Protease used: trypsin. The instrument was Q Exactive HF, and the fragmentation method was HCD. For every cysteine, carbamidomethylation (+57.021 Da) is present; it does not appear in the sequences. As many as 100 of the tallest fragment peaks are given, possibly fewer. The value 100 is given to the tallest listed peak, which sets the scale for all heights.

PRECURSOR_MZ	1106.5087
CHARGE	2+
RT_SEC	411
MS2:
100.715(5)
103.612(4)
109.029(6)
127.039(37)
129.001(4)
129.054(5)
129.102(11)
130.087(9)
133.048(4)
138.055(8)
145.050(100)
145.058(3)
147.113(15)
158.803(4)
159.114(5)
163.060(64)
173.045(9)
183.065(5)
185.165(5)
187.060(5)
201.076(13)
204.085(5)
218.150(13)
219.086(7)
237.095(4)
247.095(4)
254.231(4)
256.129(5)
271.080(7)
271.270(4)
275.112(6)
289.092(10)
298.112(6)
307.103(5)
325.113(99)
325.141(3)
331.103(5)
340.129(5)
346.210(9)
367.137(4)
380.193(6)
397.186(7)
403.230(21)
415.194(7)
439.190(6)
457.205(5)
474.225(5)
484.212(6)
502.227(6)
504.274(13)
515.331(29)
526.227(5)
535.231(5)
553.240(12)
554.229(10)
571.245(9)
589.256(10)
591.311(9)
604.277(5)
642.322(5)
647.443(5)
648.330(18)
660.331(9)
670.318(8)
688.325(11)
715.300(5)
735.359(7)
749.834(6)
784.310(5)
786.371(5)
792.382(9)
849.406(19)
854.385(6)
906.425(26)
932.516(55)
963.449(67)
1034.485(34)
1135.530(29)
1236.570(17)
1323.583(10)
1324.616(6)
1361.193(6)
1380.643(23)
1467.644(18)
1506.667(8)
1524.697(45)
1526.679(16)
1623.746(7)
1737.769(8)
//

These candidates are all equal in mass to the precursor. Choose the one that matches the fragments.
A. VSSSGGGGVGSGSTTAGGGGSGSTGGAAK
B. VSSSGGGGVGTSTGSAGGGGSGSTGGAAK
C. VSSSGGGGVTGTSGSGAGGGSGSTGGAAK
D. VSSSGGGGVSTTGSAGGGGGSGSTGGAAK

Option A. b and y ions with a match: 21 for A, 19 for B, 17 for C and 18 for D.

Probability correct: 99%
Annotation:
129.102 → y1-H2O
130.087 → y1-NH3
147.113 → y1
159.114 → a2
218.150 → y2
256.129 → b3-H2O
346.210 → y4
403.230 → y5
457.205 → b6-H2O
504.274 → y6
571.245 → b8-H2O
589.256 → b8
591.311 → y7
648.330 → y8
660.331 → a9
670.318 → b9-H2O
688.325 → b9
735.359 → y9
792.382 → y10
849.406 → y11
906.425 → y12
963.449 → y13
1034.485 → y14
1135.530 → y15
1236.570 → y16
1380.643 → y18
1467.644 → y19
1506.667 → y20-H2O
1524.697 → y20
1623.746 → y21